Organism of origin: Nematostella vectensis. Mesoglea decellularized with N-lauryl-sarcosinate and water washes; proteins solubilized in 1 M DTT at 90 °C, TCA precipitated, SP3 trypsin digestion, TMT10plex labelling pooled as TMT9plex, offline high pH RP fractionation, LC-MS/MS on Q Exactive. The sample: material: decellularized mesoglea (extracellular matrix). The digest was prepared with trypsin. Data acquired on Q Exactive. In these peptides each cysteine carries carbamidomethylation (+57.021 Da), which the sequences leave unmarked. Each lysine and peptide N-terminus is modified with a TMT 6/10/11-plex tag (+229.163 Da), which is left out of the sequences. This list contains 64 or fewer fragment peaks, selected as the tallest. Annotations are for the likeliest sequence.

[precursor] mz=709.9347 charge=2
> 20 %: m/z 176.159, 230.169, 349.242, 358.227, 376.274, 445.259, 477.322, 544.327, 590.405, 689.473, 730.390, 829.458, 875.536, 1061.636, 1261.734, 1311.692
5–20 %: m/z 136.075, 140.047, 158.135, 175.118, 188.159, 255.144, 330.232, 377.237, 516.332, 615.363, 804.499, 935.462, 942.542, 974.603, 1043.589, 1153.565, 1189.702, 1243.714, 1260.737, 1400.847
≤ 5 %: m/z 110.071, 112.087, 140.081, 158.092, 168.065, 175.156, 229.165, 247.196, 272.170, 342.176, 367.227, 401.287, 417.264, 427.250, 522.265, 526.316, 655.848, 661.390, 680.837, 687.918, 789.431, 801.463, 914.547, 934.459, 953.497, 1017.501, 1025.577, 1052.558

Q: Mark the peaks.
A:
y1 +K 376.27
y2 +T 477.32
y3 +I 590.41
y4 +V 689.47
y5 +D 804.50
y6 +A 875.54
y7 +V 974.60
y8 +S 1061.64
b1 +Q 358.23
b2 +S 445.26
b3 +V 544.33
b4 +A 615.36
b5 +D 730.39
b6 +V 829.46
b7 +I 942.54
b8 +T 1043.59
b2-H2O 427.25
b3-H2O 526.32
b8-H2O 1025.58
a1 330.23
a2 417.26
a3 516.33
a6 801.46
a7 914.55
whole tag 230.17

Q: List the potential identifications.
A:
1) QSVADVITK [almost certain]

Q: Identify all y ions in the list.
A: y1, y2, y3, y4, y5, y6, y7 and y8.

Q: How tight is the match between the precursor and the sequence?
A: theoretical_mz=709.9346; error=+0.2 ppm.

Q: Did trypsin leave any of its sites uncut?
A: It has none.

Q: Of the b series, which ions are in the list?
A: b1, b2, b3, b4, b5, b6, b7 and b8.